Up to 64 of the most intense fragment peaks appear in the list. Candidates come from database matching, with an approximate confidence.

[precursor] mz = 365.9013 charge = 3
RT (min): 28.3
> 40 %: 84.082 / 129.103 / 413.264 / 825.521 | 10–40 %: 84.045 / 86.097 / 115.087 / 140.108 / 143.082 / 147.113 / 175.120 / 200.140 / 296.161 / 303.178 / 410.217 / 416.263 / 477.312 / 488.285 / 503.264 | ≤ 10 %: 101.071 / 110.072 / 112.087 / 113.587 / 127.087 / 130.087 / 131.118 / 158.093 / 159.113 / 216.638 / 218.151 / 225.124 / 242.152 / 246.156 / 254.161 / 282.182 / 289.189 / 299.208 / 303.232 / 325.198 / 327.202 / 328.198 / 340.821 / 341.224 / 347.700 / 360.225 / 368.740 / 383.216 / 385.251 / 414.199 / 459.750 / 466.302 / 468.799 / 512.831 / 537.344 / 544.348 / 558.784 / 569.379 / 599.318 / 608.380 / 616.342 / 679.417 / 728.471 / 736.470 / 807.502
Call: AAKPK[+56.0262]K[+56.0262]AAAK
Estimated confidence: 0.90
PTMs: propionylation on K5 and propionylation on K6
Molecular formula: C50H90N14O13
Calculated mass: 1094.6812 Da
Precursor mass error: +0.8 ppm
Explained intensity: 61%
Bond coverage: 9 of 9
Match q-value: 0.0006
Species: Homo sapiens
Precursor neutral mass: 1094.682 Da
Order taken from the database: none
Labelled peaks: y1 +K at 147.113; y2 +A at 218.151; y3 +A at 289.189; y4 +A at 360.225; y5 +K[+56.0262] at 544.348; y6 +K[+56.0262] at 728.471; y7 +P at 825.521; y7^2+ at 413.264; y8^2+ +K at 477.312; y9^2+ +A at 512.831; b2 +AA at 143.082; b6 at 736.470; b6^2+ at 368.740; y1-H2O at 129.103; y1-NH3 at 130.087; y2-H2O at 200.140; y8-NH3^2+ at 468.799; b3-H2O^2+ at 127.087; a2 at 115.087; internal K[+56.0262]AA at 327.202; internal PK[+56.0262]K[+56.0262] at 466.302; internal PK[+56.0262]K[+56.0262]A at 537.344; internal PK[+56.0262]K[+56.0262]AA at 608.380; internal PK[+56.0262]K[+56.0262]AAA at 679.417; immonium K-NH3 at 84.082

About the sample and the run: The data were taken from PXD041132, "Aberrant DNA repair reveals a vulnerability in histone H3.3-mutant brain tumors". The biological source of the sample is Homo sapiens. Enzyme: trypsin. Note that the data were acquired on Q Exactive HF with HCD fragmentation.